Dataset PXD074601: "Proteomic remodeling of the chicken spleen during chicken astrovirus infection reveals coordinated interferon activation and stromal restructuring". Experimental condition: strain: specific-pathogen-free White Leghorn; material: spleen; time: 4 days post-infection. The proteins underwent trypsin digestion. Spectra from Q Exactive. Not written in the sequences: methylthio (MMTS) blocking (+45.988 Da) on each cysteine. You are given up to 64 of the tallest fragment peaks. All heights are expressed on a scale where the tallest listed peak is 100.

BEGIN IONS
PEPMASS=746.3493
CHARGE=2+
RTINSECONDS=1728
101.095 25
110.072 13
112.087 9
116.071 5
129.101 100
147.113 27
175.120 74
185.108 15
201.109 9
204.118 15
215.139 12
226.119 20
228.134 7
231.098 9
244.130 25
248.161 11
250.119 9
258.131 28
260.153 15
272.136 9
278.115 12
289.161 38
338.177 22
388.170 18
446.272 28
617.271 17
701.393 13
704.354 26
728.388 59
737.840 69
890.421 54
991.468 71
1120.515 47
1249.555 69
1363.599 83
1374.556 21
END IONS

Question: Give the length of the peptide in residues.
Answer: Number of residues: 13.

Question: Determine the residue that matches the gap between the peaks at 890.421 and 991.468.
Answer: For a gap of 101.047, the match is threonine (T), with residue mass 101.048.

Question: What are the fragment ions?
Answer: 175.120 = y1 +R, 446.272 = y4 +LSA, 704.354 = y6 +EE, 890.421 = y8 +GE, 991.468 = y9 +T, 1120.515 = y10 +E, 1249.555 = y11 +E, 1363.599 = y12 +N, 226.119 = b2-NH3, 737.840 = precursor-NH3++, 231.098 = internal ET, 112.087 = Imm-R-NH3

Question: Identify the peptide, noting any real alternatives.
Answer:
  KNEETGEEELSAR (confidence 99%)

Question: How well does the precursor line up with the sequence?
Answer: theoretical_mz=746.3497; error=-0.6 ppm.

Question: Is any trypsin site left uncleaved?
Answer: 1 left uncut: after K1.

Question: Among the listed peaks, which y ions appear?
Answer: y1, y4, y6, y8, y9, y10, y11 and y12.